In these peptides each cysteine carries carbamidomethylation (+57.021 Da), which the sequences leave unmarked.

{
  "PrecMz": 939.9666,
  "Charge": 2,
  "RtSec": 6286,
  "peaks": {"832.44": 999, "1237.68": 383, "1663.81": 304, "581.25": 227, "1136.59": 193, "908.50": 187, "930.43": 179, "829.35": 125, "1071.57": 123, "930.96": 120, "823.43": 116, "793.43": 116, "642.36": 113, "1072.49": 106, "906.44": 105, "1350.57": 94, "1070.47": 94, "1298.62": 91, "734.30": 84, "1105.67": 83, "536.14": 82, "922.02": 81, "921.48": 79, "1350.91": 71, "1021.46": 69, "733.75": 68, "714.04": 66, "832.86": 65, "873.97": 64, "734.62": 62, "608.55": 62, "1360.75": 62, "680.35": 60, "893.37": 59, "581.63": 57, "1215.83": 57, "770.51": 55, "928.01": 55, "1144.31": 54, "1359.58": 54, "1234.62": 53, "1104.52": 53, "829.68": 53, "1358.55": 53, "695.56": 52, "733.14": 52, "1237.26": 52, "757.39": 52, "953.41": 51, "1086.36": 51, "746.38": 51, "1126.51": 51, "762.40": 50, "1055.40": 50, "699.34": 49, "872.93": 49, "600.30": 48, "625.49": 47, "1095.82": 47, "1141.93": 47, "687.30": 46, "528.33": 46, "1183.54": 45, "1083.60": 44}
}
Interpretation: SQPSELTDIDLVGETFK [99%]
Chemical formula: C82H131N19O31 | Mass error: -3.8 ppm | Bonds covered: 9 of 16 | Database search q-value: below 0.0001 | Source protein: Inositol 1,4,5-trisphosphate receptor (AB1Y20_010572, A0AB34IS99) | Protein's organism: Prymnesium parvum
Fragment annotation:
581.25 y5
642.36 b6
680.35 y6
793.43 y7
823.43 y15-H2O++
832.44 y15++
908.50 y8
930.96 parent-H2O++
953.41 b9-H2O
1021.46 y9
1086.36 b10
1136.59 y10
1237.68 y11
1298.62 b12
1350.57 y12
1663.81 y15

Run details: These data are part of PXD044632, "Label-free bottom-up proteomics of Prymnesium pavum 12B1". The origin of the sample is Prymnesium parvum. Lyophilized cells lysed in urea/SDS buffer, sonicated, reduced (DTT), alkylated (IAA), trypsin digested; nanoLC C18 (150 mm) 183-min gradient, Orbitrap Fusion positive mode, data-dependent HCD with ion-trap MS2. Recorded for this sample: strain: 12B1; material: lyophilized cell pellet; extract: tryptic peptides (urea/SDS lysate). Protease used: trypsin. Recorded with CID fragmentation (instrument: Orbitrap Fusion). The fragment scans are low resolution (about ±0.5 m/z).